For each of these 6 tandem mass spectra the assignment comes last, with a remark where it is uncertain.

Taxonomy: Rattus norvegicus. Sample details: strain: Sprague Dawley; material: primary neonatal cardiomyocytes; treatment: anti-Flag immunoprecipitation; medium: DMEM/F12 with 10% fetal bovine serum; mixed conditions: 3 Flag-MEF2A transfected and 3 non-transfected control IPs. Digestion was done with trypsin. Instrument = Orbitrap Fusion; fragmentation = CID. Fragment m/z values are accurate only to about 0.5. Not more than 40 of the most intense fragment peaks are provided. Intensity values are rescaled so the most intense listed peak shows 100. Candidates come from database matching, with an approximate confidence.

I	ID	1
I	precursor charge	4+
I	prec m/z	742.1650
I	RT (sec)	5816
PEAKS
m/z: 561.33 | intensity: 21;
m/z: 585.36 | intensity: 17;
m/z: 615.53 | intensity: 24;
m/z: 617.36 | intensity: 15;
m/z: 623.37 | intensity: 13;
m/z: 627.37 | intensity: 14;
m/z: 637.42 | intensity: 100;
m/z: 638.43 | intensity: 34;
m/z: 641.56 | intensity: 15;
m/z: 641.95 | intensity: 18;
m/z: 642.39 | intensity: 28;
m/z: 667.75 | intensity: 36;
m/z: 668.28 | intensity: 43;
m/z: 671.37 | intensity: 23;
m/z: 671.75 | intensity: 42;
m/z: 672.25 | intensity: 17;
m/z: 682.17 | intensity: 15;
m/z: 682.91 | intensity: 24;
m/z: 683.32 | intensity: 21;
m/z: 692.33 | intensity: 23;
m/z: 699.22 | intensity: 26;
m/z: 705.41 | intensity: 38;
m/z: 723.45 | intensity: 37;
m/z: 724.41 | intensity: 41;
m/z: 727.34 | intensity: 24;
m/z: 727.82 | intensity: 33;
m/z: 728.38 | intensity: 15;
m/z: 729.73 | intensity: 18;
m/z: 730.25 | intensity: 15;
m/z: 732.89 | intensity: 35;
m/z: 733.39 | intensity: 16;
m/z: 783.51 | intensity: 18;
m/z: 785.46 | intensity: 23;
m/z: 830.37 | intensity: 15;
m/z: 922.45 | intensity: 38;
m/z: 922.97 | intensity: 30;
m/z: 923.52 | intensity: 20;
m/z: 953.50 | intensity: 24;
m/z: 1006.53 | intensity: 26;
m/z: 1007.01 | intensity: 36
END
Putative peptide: no reliable match

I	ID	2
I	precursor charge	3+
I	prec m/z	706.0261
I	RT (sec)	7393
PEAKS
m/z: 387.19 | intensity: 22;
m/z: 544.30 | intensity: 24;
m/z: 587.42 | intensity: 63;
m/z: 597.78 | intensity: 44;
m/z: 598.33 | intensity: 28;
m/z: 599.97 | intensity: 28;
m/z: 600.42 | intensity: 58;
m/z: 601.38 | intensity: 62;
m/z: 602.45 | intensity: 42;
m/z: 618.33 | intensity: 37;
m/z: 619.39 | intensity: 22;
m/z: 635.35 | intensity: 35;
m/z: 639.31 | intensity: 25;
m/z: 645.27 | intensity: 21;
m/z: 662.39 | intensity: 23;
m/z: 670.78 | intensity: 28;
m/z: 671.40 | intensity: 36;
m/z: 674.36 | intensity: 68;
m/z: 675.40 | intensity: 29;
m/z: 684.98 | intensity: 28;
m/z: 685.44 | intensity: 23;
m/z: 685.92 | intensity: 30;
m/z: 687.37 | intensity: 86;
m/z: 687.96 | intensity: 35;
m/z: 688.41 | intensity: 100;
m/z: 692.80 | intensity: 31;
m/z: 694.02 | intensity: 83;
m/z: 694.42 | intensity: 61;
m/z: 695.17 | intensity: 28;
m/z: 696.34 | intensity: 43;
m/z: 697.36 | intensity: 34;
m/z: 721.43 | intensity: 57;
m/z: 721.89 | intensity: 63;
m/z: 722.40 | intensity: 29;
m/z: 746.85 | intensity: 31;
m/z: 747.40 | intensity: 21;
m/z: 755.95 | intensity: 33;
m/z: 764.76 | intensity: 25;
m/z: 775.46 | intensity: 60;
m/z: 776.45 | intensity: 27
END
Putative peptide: [iTRAQ8plex]-M[Oxidation]FIGGLSWQTSPDSLR via the M+1 peak
Confidence: 70%
Annotated peaks:
674.36 → y6
587.42 → y5
775.46 → y7
721.43 → b10^2
675.40 → y6 isotope
670.78 → b9^2
776.45 → y7 isotope
645.27 → y11^2

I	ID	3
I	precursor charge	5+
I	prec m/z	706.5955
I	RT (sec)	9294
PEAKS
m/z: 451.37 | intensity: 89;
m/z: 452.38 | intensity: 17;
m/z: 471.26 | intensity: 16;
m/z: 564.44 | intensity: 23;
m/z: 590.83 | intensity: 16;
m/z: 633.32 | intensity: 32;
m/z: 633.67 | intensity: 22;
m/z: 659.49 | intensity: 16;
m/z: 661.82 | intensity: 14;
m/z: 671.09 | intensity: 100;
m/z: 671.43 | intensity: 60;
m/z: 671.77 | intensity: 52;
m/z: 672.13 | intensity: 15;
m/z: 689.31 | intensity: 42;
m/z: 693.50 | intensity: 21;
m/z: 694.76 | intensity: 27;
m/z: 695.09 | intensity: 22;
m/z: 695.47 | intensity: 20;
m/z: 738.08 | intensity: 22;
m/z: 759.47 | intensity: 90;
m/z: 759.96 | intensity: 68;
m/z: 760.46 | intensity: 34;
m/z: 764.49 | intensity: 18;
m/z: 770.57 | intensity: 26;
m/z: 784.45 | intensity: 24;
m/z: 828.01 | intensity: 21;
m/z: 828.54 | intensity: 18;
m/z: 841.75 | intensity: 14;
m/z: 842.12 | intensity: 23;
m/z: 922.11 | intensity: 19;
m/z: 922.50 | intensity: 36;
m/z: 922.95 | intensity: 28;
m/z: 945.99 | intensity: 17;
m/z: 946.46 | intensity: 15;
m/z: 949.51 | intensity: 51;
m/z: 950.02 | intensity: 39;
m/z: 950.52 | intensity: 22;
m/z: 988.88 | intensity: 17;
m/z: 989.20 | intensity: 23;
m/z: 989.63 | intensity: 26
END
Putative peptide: [iTRAQ8plex]-K[iTRAQ8plex]LEGDSTDLSDQIAELQAQIAELK[iTRAQ8plex] via the M+1 peak
Confidence: 80%
Annotated peaks:
759.47 → y11^2
451.37 → y1
949.51 → b12^2
784.45 → b9^2
564.44 → y2
693.50 → y3
828.01 → b10^2
764.49 → y4
452.38 → y1 isotope
659.49 → y9^2

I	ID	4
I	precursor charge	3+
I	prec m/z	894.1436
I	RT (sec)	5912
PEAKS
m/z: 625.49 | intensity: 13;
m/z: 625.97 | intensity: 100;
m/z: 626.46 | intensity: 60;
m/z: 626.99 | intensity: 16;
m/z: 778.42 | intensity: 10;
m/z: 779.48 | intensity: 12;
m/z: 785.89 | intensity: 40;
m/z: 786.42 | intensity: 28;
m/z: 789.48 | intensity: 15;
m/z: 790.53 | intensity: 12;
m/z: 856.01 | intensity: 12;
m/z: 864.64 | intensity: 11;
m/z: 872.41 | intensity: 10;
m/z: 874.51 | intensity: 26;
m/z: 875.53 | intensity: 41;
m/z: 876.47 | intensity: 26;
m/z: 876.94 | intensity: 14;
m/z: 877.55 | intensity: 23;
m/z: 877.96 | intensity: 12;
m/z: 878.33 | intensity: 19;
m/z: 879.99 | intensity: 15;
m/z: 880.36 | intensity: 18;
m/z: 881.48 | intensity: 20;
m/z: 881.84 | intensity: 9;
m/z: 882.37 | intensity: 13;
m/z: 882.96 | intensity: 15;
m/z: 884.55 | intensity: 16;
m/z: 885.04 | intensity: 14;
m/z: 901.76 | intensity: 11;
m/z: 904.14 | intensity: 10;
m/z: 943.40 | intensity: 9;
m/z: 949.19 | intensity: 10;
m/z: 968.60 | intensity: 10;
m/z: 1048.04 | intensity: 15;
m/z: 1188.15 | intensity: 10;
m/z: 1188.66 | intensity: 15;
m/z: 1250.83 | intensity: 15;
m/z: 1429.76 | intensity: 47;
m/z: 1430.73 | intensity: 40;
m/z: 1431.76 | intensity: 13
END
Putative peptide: [iTRAQ8plex]-K[iTRAQ8plex]VWLDPNETN[Deamidated]EIANANSR
Confidence: 25%
Runners-up: [iTRAQ8plex]-K[iTRAQ8plex]VWLDPN[Deamidated]ETNEIANANSR - 5%
Annotated peaks (top candidate):
625.97 → b5^2
874.51 → y8
1250.83 → b5
968.60 → b11^2
904.14 → b10^2

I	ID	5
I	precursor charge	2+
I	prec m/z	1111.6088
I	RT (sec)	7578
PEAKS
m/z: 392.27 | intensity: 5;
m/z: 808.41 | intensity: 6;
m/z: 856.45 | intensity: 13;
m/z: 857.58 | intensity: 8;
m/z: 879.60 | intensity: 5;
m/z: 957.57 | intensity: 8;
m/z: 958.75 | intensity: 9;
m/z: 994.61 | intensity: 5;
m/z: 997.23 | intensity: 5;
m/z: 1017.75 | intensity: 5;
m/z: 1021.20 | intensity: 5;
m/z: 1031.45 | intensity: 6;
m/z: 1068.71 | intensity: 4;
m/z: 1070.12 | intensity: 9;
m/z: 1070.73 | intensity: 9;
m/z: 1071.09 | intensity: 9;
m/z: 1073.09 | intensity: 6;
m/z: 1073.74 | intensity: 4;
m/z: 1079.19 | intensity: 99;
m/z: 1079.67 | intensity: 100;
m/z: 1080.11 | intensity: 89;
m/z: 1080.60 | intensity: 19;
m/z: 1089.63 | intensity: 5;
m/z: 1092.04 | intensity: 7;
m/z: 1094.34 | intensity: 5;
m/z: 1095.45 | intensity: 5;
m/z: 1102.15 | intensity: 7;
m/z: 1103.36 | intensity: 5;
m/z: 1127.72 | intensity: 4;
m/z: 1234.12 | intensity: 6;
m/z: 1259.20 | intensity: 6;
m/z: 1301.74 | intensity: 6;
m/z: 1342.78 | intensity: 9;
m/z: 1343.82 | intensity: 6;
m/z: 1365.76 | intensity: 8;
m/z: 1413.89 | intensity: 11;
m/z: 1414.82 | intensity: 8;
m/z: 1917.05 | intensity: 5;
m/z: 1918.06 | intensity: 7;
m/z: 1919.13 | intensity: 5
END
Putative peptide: [iTRAQ8plex]-SVGM[Oxidation]IAGGTGITPMLQVIR via the M+1 peak
Confidence: 85%
PTMs: an iTRAQ 8-plex tag on the N-terminus and oxidation on M4
Elemental formula: C89[13C]7H169N26[15N]O28S2
Calculated mass: 2220.2277 Da
Share of listed intensity explained: 22%
Bond coverage: 7 of 18
Protein's organism: Rattus norvegicus
Annotated peaks:
856.45 → y7
1413.89 → y14
1070.73 → y9
1342.78 → y13
957.57 → y8
1365.76 → b12
857.58 → y7 isotope
1414.82 → y14 isotope
1918.06 → b17-NH3 isotope
1102.15 → precursor-H2O^2
808.41 → b5
1343.82 → y13 isotope
1917.05 → b17-NH3
392.27 → b1
879.60 → b6
1127.72 → y10

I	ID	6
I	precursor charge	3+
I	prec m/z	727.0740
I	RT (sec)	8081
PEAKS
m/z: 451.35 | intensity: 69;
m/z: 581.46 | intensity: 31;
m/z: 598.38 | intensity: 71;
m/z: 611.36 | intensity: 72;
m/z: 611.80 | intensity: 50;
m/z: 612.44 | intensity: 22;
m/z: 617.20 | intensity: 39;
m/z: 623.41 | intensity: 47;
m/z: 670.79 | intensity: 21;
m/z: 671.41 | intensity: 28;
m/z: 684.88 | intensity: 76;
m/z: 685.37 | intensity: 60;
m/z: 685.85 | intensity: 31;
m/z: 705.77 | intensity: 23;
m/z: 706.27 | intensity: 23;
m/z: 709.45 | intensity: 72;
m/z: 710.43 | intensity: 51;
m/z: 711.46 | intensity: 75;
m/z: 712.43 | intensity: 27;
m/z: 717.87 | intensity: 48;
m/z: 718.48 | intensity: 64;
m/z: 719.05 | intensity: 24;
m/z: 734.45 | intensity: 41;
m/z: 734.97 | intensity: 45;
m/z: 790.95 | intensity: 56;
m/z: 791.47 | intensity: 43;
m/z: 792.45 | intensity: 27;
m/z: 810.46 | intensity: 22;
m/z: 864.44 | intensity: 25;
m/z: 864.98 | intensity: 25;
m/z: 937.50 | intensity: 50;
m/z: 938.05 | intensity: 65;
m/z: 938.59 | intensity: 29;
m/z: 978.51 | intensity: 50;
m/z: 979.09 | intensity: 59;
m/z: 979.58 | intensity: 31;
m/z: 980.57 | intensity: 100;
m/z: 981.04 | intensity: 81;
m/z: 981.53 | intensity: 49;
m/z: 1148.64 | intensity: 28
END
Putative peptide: [iTRAQ8plex]-LYSPSQIGAFVLM[Oxidation]K[iTRAQ8plex] via the M+1 peak
Confidence: 50%
Runners-up: [iTRAQ8plex]-LYSPSQ[Deamidated]IGAFVLM[Oxidation]K[iTRAQ8plex] - 35%
Protein's organism: Rattus norvegicus
Annotated peaks (top candidate):
980.57 → b6
684.88 → b10^2
711.46 → y3
611.36 → b9^2
598.38 → y2
451.35 → y1
790.95 → b12^2
734.45 → b11^2
581.46 → b2
712.43 → y3 isotope
864.44 → b13^2
810.46 → y4